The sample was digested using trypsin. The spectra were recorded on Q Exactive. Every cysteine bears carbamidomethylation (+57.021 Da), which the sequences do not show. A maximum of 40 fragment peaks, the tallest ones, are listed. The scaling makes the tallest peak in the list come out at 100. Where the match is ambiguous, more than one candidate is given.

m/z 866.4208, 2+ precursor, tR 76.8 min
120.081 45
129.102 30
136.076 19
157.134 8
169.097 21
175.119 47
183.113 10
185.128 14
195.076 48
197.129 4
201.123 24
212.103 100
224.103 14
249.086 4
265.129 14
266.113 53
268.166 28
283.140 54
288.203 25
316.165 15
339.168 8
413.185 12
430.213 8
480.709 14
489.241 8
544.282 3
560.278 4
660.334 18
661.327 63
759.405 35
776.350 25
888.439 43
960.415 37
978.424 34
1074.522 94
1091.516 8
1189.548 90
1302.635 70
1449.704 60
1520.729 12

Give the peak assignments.
212.103 (b2); 1074.522 (y8); 1189.548 (y9); 1302.635 (y10); 1449.704 (y11); 283.140 (b3); 266.113 (b3-NH3); 195.076 (b2-NH3); 175.119 (y1); 120.081 (Imm-F); 888.439 (y7); 759.405 (y6); 288.203 (y2); 169.097 (PA internal); 660.334 (y5); 316.165 (PAF internal); 265.129 (b3-H2O); 1520.729 (y12); 413.185 (b4-NH3); 430.213 (b4)

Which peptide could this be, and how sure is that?
- NPAFLDWEVNEELR (confident, 99%)

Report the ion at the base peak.
It is b2 at m/z 212.103: the first 2 residues (NP), charge 1+.

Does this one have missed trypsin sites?
No, none.

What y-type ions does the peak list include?
y1, y2, y5, y6, y7, y8, y9, y10, y11 and y12.